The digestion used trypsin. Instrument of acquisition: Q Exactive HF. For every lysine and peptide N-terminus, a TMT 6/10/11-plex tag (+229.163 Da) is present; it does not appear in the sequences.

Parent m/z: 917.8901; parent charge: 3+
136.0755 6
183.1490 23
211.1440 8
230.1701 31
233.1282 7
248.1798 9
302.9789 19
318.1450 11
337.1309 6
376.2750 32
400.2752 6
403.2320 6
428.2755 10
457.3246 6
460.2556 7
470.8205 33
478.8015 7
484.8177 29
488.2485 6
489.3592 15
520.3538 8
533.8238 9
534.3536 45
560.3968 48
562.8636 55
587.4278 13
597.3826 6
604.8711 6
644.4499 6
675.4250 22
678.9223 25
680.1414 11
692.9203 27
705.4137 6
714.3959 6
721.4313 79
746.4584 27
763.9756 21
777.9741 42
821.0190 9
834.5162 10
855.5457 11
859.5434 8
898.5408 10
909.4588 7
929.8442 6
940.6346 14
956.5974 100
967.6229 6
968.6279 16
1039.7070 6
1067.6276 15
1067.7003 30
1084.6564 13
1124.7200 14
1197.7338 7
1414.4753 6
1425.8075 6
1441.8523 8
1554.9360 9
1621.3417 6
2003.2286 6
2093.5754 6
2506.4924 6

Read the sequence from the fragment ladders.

The precursor ion at m/z 917.8901 carries charge 3+, so its neutral mass is 2750.648 Da.

With water plus a proton (19.018) as the starting point, the y ladder from the C-terminus reads:
y1 376.2750: +357.2572 = K(+229.16)
y2 489.3592: +113.0842 = L/I
y3 560.3968: +71.0376 = A
y4 675.4250: +115.0282 = D
y5 746.4584: +71.0334 = A
y6 859.5434: +113.0850 = L/I
y7 956.5974: +97.0540 = P
y8 1084.6564: +128.0590 = Q
y9 1197.7338: +113.0774 = L/I
Mass difference, last y ion to MH+: 1553.92 = residues not identified by this step

b-ion ladder, read starting at the N-terminus, from a single proton (1.007):
b1 587.4278: +586.4205 = K(+229.16) with the terminal +229.16
b2 644.4499: +57.0221 = G
b4 855.5457: +211.0958 = possibly N + P (order not shown)
b5 968.6279: +113.0822 = L/I
b6 1067.7003: +99.0724 = V
b7 1124.7200: +57.0197 = G
b? 1441.8523: +317.1323 = possibly M + W (order not shown)
b? 1554.9360: +113.0837 = L/I

Sequence with mass gaps: KG[211.0958 Da]LVG[317.1323 Da]LLQPLADALK. L is written for L/I.

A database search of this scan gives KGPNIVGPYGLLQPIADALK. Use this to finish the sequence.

211.0958 = PN (calculated 211.096)
317.1323 = PYG (calculated 317.138)
The peptide's calculated mass is 2750.667 Da.

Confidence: 0.99
Annotated peaks: 376.28 = y1, 489.36 = y2, 560.40 = y3, 675.43 = y4, 746.46 = y5, 859.54 = y6, 956.60 = y7, 478.80 = y7^2, 1084.66 = y8, 1197.73 = y9, 587.43 = b1, 644.45 = b2, 855.55 = b4, 428.28 = b4^2, 968.63 = b5, 484.82 = b5^2, 1067.70 = b6, 534.35 = b6^2, 1124.72 = b7, 562.86 = b7^2, 692.92 = b9^2, 1441.85 = b10, 721.43 = b10^2, 1554.94 = b11, 777.97 = b11^2, 834.52 = b12^2, 898.54 = b13^2, 1067.63 = y8-NH3, 533.82 = y8-H2O^2, 940.63 = a5, 1039.71 = a6, 183.15 = internal-PI-CO, 211.14 = internal-PI, 318.15 = internal-GPY, 136.08 = imm Y, 230.17 = whole tag